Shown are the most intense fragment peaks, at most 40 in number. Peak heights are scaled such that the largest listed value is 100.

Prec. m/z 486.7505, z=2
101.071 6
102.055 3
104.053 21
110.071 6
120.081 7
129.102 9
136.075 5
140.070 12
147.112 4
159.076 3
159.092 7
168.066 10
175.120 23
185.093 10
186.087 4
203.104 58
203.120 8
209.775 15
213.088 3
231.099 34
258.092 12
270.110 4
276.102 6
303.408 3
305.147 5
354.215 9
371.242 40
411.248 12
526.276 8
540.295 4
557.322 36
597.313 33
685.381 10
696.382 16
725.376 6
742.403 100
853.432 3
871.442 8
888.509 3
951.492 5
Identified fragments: y1 +R 175.120, y3 +PV 371.242, y4 +W 557.322, y5 +Q 685.381, y6 +G 742.403, y7 +E 871.442, b2 +TE 231.099, y3-NH3 354.215, y4-NH3 540.295, y6-NH3 725.376, y7-H2O 853.432, b2-H2O 213.088, b3-H2O 270.110, a2 203.104, internal GQ 186.087, Q immonium 101.071, E immonium 102.055, W immonium 159.092
Peptide candidates:
1. TEGQWPVR [99%]
Modifications: none
Elemental formula: C43H65N13O13
Bonds covered: 6 of 7
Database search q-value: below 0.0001
Order taken from the database: P6-V7

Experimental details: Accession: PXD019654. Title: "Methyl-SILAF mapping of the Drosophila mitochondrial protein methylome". Sampled organism(s): Drosophila melanogaster. Enzymatic digestion was performed using trypsin. Peptide fragmentation: HCD.